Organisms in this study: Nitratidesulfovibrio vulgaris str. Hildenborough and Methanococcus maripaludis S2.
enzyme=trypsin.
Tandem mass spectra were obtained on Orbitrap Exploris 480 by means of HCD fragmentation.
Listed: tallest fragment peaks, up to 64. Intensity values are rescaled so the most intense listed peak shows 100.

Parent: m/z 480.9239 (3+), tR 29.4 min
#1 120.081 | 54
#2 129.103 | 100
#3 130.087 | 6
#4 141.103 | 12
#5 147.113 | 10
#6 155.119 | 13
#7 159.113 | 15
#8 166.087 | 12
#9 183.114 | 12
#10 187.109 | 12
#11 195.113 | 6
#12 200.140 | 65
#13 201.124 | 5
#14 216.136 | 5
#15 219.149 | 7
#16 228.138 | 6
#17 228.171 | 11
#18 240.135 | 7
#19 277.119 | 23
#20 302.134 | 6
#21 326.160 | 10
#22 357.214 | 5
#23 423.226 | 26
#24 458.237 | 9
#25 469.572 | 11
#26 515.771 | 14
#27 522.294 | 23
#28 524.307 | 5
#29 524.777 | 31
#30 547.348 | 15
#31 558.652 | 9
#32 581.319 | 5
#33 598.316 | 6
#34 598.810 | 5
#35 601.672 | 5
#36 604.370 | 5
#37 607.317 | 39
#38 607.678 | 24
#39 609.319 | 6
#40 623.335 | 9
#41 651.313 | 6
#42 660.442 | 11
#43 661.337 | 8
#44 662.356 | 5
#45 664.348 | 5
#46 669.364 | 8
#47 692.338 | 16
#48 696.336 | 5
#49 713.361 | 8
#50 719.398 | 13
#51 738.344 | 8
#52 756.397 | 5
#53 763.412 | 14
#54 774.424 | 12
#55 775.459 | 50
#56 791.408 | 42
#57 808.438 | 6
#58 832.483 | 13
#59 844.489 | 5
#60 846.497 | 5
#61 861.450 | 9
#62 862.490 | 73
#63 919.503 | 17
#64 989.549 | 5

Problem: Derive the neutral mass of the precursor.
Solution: By the relation M = (m/z − 1.00728) × 3, M is 1439.750 Da.

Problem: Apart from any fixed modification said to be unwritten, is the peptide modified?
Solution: The answer is no.

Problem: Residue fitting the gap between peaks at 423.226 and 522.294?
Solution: Observed difference: 99.068. Matching residue: valine (V). Residue mass: 99.068.

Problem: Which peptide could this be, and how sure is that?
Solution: NISRVDSFVKEF (almost certain)

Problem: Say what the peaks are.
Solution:
166.087	y(1) +F
423.226	y(3) +KE
522.294	y(4) +V
669.364	y(5) +F
756.397	y(6) +S
607.317	y(10)(2+)
228.138	b(2) +NI
277.119	y(2)-H2O
598.316	y(10)-H2O(2+)
598.810	y(10)-NH3(2+)
200.140	a(2)
357.214	int(VKE)
458.237	int(SRVD)
120.081	imm F
Likely also present: VSDLSSLLK (2+), giving y(1) 147.113, b(2) 187.109, b(3) 302.134, y(5) 547.348, y(7) 775.459, y(8) 862.490